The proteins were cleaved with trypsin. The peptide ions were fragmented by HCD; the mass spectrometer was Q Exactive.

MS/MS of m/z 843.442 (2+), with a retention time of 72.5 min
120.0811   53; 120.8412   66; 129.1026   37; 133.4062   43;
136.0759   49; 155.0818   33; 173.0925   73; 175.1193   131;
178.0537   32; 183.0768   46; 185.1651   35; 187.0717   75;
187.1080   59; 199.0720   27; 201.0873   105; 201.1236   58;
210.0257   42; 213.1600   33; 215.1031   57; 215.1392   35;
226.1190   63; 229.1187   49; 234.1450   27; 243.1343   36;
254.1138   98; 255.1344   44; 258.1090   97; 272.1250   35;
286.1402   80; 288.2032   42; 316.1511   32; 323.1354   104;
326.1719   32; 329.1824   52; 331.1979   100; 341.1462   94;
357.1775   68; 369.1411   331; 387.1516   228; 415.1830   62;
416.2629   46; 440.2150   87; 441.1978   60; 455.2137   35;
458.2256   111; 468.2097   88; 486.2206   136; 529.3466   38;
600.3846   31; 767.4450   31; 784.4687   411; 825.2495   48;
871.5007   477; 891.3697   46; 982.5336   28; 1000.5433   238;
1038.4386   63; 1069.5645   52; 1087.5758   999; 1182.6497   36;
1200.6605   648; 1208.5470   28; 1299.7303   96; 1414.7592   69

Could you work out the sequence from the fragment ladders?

Precursor m/z 843.442, charge 2+, neutral mass 1684.869 Da.

Stepping through the y ions from the C-terminus, beginning from water plus a proton (19.018):
y1 175.1193: +156.1015 = R
y2 288.2032: +113.0839 = L/I
y3 416.2629: +128.0597 = Q
y4 529.3466: +113.0837 = L/I
y5 600.3846: +71.0380 = A
y7 784.4687: +184.0841 = a gap that fits P + S (order open)
y8 871.5007: +87.0320 = S
y9 1000.5433: +129.0426 = E
y10 1087.5758: +87.0325 = S
y11 1200.6605: +113.0847 = L/I
y12 1299.7303: +99.0698 = V
y13 1414.7592: +115.0289 = D
Taking the last y ion from MH+ leaves 271.12 = a gap that fits D + R (order open)

We read the b series from the N-terminus, starting from a proton (1.007):
b2 201.0873: +200.0800 = a gap that fits A + E (order open)
b3 272.1250: +71.0377 = A
b4 387.1516: +115.0266 = D
b5 486.2206: +99.0690 = V

Result: {200.0800}ADVLSES{184.0841}ALQLR, incomplete where a mass is shown. I and L are not distinguished.

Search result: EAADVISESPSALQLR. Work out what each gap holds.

- EA: calculated 200.080, observed 200.0800
- PS: calculated 184.085, observed 184.0841
Calculated mass 1684.863 Da; observed 1684.869 Da.

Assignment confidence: 99%
Fragment assignments: a2 (173.0925), y1 (175.1193), b2-H2O (183.0768), int(VI-CO) (185.1651), int(AD) (187.0717), int(DV-CO) (187.1080), b2 (201.0873), int(IS) (201.1236), int(VI) (213.1600), int(DV) (215.1031), b3-H2O (254.1138), int(AAD) (258.1090), b3 (272.1250), int(ADV) (286.1402), y2 (288.2032), int(AADV) (357.1775), b4-H2O (369.1411), b4 (387.1516), y3 (416.2629), a5 (458.2256), b5-H2O (468.2097), b5 (486.2206), y4 (529.3466), y5 (600.3846), y7-NH3 (767.4450), y7 (784.4687), y8 (871.5007), y9-H2O (982.5336), y9 (1000.5433), y10-H2O (1069.5645), y10 (1087.5758), y11-H2O (1182.6497), y11 (1200.6605), y12 (1299.7303), y13 (1414.7592)